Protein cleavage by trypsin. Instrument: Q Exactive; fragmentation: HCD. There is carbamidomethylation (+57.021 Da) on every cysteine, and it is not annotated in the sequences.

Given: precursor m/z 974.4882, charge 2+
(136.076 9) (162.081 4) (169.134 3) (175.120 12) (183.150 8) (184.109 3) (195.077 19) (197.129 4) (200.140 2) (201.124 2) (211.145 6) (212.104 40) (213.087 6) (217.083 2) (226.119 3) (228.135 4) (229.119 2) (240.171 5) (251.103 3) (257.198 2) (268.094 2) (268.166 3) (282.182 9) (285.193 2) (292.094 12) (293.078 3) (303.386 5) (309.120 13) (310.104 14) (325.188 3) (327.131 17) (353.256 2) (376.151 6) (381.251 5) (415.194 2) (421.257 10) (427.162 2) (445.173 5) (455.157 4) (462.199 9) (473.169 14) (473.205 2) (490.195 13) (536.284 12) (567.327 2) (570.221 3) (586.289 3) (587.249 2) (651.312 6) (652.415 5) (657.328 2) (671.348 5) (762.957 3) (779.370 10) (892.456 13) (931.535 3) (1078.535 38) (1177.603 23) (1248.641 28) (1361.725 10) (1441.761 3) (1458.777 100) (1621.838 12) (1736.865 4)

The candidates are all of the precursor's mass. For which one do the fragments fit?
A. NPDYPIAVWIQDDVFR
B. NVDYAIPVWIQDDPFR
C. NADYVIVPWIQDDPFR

Choice A, NPDYPIAVWIQDDVFR. Matched fragment ions of the b and y series: 17 for A, 1 for B and 1 for C.

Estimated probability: 0.99
Fragment matches: y1 = 175.120, y3 = 421.257, y4 = 536.284, y5 = 651.312, y6 = 779.370, y7 = 892.456, y8 = 1078.535, y9 = 1177.603, y10 = 1248.641, y11 = 1361.725, y12 = 1458.777, y13 = 1621.838, y14 = 1736.865, b2 = 212.104, b3 = 327.131, b4 = 490.195, b5 = 587.249, y12-NH3 = 1441.761, b2-NH3 = 195.077, b3-H2O = 309.120, b3-NH3 = 310.104, b4-NH3 = 473.169, b5-NH3 = 570.221, a2 = 184.109, a4 = 462.199, internal-PI-CO = 183.150, internal-PI = 211.145, internal-PD = 213.087, internal-PIA = 282.182, internal-PDY = 376.151, internal-PIAV = 381.251, internal-PDYP = 473.205, internal-PIAVW = 567.327, internal-PDYPI = 586.289, internal-PDYPIA = 657.328, Y immonium = 136.076